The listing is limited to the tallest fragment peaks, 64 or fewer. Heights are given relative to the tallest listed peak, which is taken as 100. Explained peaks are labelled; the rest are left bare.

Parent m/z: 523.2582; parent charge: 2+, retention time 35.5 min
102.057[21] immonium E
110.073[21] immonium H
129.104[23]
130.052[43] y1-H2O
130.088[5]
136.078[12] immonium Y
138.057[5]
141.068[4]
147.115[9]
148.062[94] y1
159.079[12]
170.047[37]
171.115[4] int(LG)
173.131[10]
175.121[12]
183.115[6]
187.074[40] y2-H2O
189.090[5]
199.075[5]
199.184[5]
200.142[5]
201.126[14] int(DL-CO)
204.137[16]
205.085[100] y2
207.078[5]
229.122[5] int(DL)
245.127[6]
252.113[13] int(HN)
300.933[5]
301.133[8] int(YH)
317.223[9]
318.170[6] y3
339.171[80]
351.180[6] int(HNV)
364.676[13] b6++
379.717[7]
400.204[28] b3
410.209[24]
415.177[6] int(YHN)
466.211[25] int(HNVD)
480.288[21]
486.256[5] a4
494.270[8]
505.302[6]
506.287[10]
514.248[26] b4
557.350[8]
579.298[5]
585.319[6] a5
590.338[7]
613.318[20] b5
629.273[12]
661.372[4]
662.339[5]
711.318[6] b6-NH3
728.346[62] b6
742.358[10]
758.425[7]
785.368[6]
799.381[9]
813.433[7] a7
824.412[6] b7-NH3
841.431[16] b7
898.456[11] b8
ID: VYHNVDLGE, probability 0.99
Calculated mass: 1044.4876 Da
Protein's organism: Carnobacterium maltaromaticum
Residues the ladder does not order: V1-H3

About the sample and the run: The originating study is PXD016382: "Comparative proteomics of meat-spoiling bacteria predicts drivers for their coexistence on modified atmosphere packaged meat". Recorded for this sample: material: bacterial cells; medium: meat simulation medium; time: exponential growth phase. Proteins were proteolysed with trypsin. Run on Q Exactive HF-X, fragmented with HCD.